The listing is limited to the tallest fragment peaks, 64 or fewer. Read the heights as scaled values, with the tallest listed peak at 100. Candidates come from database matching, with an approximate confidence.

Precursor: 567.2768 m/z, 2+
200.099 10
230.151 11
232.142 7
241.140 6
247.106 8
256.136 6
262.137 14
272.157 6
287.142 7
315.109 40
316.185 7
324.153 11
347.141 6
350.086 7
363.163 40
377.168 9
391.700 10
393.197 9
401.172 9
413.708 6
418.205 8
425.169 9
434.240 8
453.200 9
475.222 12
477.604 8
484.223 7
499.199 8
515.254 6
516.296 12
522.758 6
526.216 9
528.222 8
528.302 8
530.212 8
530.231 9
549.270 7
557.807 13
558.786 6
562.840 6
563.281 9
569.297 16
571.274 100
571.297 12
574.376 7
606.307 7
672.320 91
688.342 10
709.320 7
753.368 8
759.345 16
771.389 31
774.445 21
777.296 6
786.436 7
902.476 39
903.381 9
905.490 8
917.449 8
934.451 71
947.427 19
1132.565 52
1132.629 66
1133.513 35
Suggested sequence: AQYVTPPDDK, probability 0.99
Mods: none | Theoretical neutral mass: 1132.5401 Da | Mass error: -0.9 ppm | Intensity explained: 38% | Bonds covered: 6 of 9 | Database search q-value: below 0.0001 | From protein: Carboxyl-terminal protease (BruAb1_1816, Q57B53) | Protein positions: 55-64 | Neutral mass: 1132.539 Da | Residues whose order the peaks leave open: A1-Q2, D9-K10
Peak assignments:
200.099 10 b2
230.151 11 n/a
232.142 7 n/a
241.140 6 n/a
247.106 8 n/a
256.136 6 n/a
262.137 14 y2
272.157 6 n/a
287.142 7 n/a
315.109 40 n/a
316.185 7 n/a
324.153 11 n/a
347.141 6 n/a
350.086 7 n/a
363.163 40 b3
377.168 9 y3
391.700 10 n/a
393.197 9 n/a
401.172 9 n/a
413.708 6 n/a
418.205 8 n/a
425.169 9 internal-PPDD
434.240 8 n/a
453.200 9 n/a
475.222 12 n/a
477.604 8 n/a
484.223 7 n/a
499.199 8 n/a
515.254 6 n/a
516.296 12 n/a
522.758 6 y9-H2O++
526.216 9 n/a
528.222 8 n/a
528.302 8 n/a
530.212 8 n/a
530.231 9 n/a
549.270 7 n/a
557.807 13 n/a
558.786 6 n/a
562.840 6 n/a
563.281 9 b5
569.297 16 n/a
571.274 100 y5
571.297 12 n/a
574.376 7 n/a
606.307 7 n/a
672.320 91 y6
688.342 10 n/a
709.320 7 n/a
753.368 8 y7-H2O
759.345 16 n/a
771.389 31 y7
774.445 21 n/a
777.296 6 n/a
786.436 7 n/a
902.476 39 n/a
903.381 9 n/a
905.490 8 n/a
917.449 8 n/a
934.451 71 y8
947.427 19 n/a
1132.565 52 n/a
1132.629 66 n/a
1133.513 35 n/a

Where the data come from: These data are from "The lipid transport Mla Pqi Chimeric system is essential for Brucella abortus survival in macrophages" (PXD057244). The origin of the sample is Brucella abortus. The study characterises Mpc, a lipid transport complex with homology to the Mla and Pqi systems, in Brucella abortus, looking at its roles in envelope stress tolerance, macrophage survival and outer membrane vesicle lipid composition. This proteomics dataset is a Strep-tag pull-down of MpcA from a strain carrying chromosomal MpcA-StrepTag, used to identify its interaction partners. Conditions of this sample: material: cell lysate; extract: Strep-tag affinity pull-down of MpcA (MagStrep XT beads). Proteins were proteolysed with trypsin. Run on timsTOF Pro.